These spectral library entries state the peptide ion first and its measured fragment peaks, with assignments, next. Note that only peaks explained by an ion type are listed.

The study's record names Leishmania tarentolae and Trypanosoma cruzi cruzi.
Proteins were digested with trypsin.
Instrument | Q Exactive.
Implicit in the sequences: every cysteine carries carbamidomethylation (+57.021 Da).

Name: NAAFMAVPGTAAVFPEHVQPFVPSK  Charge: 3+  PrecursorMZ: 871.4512
186.0875|59 [b2]
203.0852|7 [MA internal]
229.1302|11 [a3]
234.1441|11 [y2]
238.1193|8 [PGT-H2O internal]
240.0982|13 [b3-NH3]
245.1287|7 [FP internal]
256.1293|8 [PGT internal]
257.1247|72 [b3]
279.1167|8 [FM internal]
290.1497|7 [AAF internal]
313.1867|9 [y3-H2O]
327.1655|13 [PGTA internal]
331.1973|100 [y3]
350.1535|28 [AFM internal]
398.2019|31 [PGTAA internal]
404.1928|21 [b4]
430.2658|8 [y4]
497.2696|22 [PGTAAV internal]
535.2310|8 [b5]
589.2379|15 [b6-NH3]
591.2883|7 [PEHVQ internal]
606.2723|18 [b6]
674.3884|24 [y6]
705.3416|7 [b7]
818.4263|14 [y15-NH3²⁺]
954.5088|20 [y18²⁺]
1264.6774|40 [y11]
1411.7441|28 [y12]
1510.8046|10 [y13]
1581.8412|7 [y14]
1908.0177|14 [y18]
Conf.: 99%

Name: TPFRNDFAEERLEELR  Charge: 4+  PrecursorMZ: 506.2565
171.1123|12 [a2]
175.1190|13 [y1]
199.1078|6 [b2]
288.2017|24 [y2]
472.7603|20 [y7²⁺]
480.9923|37 [y15⁴⁺]
528.2775|8 [y4-H2O]
533.2462|8 [FRND internal]
537.2811|17 [y8²⁺]
559.6170|16 [y13³⁺]
572.8018|31 [y9²⁺]
608.6370|100 [y14³⁺]
630.3002|7 [PFRND internal]
640.9911|86 [y15³⁺]
646.3333|17 [y10²⁺]
Conf.: 99%

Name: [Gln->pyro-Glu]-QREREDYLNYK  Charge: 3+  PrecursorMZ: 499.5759
129.1025|55 [y1-H2O]
130.0866|35 [y1-NH3]
136.0759|100 [Y immonium]
147.1128|41 [y1]
228.1343|4 [LN internal]
268.1398|5 [b2]
277.1489|3 [b4²⁺]
286.1497|3 [RE internal]
292.1645|3 [y2-H2O]
310.1767|13 [y2]
391.1985|3 [YLN internal]
399.1801|27 [b6²⁺]
407.1914|4 [y3-NH3]
424.2212|5 [y3]
480.7110|10 [b7²⁺]
493.8983|3 [precursor-NH3³⁺]
536.2546|3 [b4-NH3]
537.2490|11 [b8²⁺]
594.2764|49 [b9²⁺]
675.8093|4 [b10²⁺]
700.3671|4 [y5]
780.3286|6 [b6-NH3]
943.3901|8 [b7-NH3]
1056.4740|2 [b8-NH3]
1170.5005|3 [b9-NH3]
Conf.: 99%

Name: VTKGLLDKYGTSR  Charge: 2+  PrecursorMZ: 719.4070
173.1271|17 [a2]
555.3011|25 [y10²⁺]
583.2808|22 [y5]
619.3478|99 [y11²⁺]
669.8657|49 [y12²⁺]
711.3729|46 [y6]
826.3990|46 [y7]
939.4849|59 [y8]
1052.5620|23 [y9]
1109.5961|100 [y10]
Conf.: 99%